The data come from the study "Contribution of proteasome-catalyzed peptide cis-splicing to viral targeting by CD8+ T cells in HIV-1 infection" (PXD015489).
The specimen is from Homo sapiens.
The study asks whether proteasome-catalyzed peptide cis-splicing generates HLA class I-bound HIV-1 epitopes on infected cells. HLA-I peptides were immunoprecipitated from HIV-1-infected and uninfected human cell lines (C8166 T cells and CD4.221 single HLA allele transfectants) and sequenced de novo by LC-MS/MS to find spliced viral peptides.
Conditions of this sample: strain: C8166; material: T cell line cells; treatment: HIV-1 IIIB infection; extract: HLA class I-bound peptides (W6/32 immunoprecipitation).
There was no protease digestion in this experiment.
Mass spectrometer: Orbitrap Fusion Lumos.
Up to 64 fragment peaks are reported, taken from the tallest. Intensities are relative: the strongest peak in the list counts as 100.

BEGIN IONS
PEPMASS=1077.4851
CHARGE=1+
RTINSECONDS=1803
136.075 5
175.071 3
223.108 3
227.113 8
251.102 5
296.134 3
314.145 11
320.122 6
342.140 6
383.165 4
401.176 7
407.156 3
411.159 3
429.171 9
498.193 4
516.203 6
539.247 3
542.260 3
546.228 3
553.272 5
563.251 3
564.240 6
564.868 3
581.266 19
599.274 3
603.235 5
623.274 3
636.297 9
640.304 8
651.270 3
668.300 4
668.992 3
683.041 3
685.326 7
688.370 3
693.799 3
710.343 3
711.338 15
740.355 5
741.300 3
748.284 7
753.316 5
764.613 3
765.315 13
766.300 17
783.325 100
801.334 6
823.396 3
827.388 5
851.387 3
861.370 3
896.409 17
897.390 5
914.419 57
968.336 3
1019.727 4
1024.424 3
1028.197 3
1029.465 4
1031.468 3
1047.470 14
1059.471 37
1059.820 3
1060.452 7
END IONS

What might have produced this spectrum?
{"YSSSRSDLY": "high, 99%"}

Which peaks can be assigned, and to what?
{"136.08": "immonium Y", "175.07": "internal-SS", "223.11": "a2", "251.10": "b2", "407.16": "b4-H2O", "553.27": "a5", "563.25": "b5-H2O", "564.24": "b5-NH3", "581.27": "b5", "636.30": "y5-NH3", "640.30": "a6", "651.27": "b6-NH3", "668.30": "b6", "740.36": "y6", "765.32": "b7-H2O", "766.30": "b7-NH3", "783.33": "b7", "827.39": "y7", "896.41": "b8", "897.39": "y8-NH3", "914.42": "y8", "1059.47": "precursor-H2O", "1060.45": "precursor-NH3"}